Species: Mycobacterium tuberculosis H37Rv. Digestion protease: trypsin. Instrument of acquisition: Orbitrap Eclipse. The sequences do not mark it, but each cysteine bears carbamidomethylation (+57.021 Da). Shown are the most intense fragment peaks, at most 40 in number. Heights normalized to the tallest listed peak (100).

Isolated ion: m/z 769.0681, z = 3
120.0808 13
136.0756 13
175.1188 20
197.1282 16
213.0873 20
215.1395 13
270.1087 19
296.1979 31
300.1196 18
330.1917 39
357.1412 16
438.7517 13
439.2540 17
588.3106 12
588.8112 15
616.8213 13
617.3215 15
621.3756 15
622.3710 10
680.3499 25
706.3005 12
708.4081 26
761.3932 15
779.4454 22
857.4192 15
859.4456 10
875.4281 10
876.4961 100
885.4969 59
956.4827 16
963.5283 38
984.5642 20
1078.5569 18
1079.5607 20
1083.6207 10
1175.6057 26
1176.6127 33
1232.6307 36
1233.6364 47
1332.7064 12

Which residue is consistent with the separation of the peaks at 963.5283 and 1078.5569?
Gap of 115.0286 observed, consistent with residue mass 115.0269 for aspartate (D).

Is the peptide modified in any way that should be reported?
No.

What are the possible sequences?
ITVLGCSGSVVGPDSPASGYLLR (0.99)

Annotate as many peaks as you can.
[(876.50, "y8"), (1233.64, "y12 iso1"), (963.53, "y9"), (1232.63, "y12"), (1176.61, "y11 iso1"), (296.20, "b3-H2O"), (708.41, "y6"), (1175.61, "y11"), (779.45, "y7"), (1079.56, "y10 iso1"), (175.12, "y1"), (213.09, "int(PD)"), (270.11, "int(GPD)"), (1078.56, "y10"), (300.12, "int(PDS)"), (956.48, "b10-H2O"), (197.13, "b2-H2O"), (357.14, "int(GPDS)"), (621.38, "y5"), (588.81, "y11(2+) iso1"), (617.32, "y12(2+) iso1"), (857.42, "b9-H2O"), (438.75, "y8(2+)"), (616.82, "y12(2+)"), (215.14, "b2"), (136.08, "imm(Y)"), (588.31, "y11(2+)"), (875.43, "b9")]

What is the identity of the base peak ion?
m/z 876.4961, ion y8, the last 8 residues (PASGYLLR), charge 1+.